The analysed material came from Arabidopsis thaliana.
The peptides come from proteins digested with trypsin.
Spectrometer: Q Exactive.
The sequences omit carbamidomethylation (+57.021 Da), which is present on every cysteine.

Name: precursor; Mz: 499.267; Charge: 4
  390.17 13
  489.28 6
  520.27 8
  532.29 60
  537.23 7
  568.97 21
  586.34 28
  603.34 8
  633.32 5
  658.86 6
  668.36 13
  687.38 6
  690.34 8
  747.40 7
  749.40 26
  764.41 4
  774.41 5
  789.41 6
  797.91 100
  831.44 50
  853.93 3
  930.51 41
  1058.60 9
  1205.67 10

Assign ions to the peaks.
390.17 (internal-PYE); 489.28 (y4); 532.29 (y14+++); 586.34 (y5); 603.34 (y11++); 658.86 (y12-H2O++); 687.38 (y6); 749.40 (y13++); 764.41 (internal-PYEFKV); 774.41 (y7); 789.41 (y14-NH3++); 797.91 (y14++); 831.44 (y8); 930.51 (y9); 1058.60 (y10); 1205.67 (y11)

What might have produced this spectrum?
{"SIAQPYEFKVGSTPGKER": "99%"}